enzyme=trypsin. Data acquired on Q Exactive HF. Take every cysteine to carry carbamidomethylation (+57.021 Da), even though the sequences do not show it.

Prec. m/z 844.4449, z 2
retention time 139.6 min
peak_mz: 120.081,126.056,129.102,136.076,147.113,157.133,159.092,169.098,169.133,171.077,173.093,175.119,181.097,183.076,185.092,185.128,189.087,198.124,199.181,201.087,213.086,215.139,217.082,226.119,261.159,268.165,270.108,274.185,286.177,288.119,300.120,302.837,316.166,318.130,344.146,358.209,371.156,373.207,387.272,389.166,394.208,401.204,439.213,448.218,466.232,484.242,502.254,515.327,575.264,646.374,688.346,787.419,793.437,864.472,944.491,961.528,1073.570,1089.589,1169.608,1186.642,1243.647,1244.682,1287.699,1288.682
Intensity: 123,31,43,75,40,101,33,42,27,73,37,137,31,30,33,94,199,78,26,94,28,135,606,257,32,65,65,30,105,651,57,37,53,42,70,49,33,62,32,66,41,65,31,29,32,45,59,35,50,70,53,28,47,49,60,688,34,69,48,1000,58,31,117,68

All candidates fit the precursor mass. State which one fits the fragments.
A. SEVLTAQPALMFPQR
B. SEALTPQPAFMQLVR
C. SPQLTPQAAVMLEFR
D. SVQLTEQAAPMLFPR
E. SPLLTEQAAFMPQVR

The answer is B. b and y ions matched: 3 for A, 15 for B, 2 for C, 1 for D and 3 for E.

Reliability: near certain, 99%
Annotation:
mz,ion
1186.642,y_10
961.528,y_8
288.119,b_3
217.082,b_2
226.119,internal PQ
189.087,a_2
175.119,y_1
215.139,internal LT
120.081,imm. F
1287.699,y_11
286.177,internal ALT
157.133,internal AL-CO
201.087,internal EA
185.128,internal AL
198.124,internal PQ-CO
646.374,y_5
1089.589,y_9
401.204,b_4
268.165,internal ALT-H2O
270.108,b_3-H2O
373.207,a_4
502.254,b_5
688.346,internal PAFMQL
316.166,internal PAF
575.264,internal PAFMQ
864.472,y_7
1169.608,y_10-NH3
793.437,y_6
484.242,b_5-H2O
169.098,internal PA
394.208,internal PQPA
173.093,internal EA-CO
515.327,y_4
387.272,y_3
183.076,internal EA-H2O
274.185,y_2